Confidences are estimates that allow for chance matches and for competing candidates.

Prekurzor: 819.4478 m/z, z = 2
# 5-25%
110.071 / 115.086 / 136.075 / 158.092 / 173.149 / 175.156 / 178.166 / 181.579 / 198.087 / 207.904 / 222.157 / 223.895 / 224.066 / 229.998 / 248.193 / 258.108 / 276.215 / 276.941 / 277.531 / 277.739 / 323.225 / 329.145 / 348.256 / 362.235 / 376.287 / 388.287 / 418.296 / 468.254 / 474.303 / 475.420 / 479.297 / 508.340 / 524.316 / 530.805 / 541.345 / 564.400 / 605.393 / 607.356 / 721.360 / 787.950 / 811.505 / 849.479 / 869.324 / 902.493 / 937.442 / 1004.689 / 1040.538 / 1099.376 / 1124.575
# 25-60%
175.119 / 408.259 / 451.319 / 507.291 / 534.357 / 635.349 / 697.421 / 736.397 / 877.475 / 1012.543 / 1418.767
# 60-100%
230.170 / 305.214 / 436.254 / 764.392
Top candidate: [TMTpro]-MAQELYM[Oxidation]K[TMTpro] - 0.99
Mods: a TMTpro tag on the N-terminus, oxidation on M7 and a TMTpro tag on K8; Chemical formula: C60[13C]14H122N12[15N]4O20S2; Calculated mass: 1636.8814 Da; Mass error: -0.2 ppm; Cleavages seen: 7 of 7; Organism: Mus musculus; Neutral mass: 1636.881 Da
Identified fragments:
| m/z | ion |
|---|---|
| 136.075 | immonium Y |
| 258.108 | internal-QE |
| 305.214 | whole tag |
| 329.145 | internal-AQE |
| 408.259 | a1 |
| 436.254 | b1 |
| 451.319 | y1 |
| 479.297 | a2 |
| 507.291 | b2 |
| 534.357 | y2-CH4SO |
| 607.356 | a3 |
| 635.349 | b3 |
| 697.421 | y3-CH4SO |
| 736.397 | a4 |
| 764.392 | b4 |
| 849.479 | a5 |
| 877.475 | b5 |
| 1012.543 | a6 |
| 1040.538 | b6 |

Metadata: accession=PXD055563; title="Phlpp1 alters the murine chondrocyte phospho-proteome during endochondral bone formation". The analysed material came from Mus musculus. Sample details: material: chondrocytes; extract: total protein (unenriched); fraction: 09. Enzymatic digestion was performed using trypsin. Instrument | Orbitrap Fusion Lumos.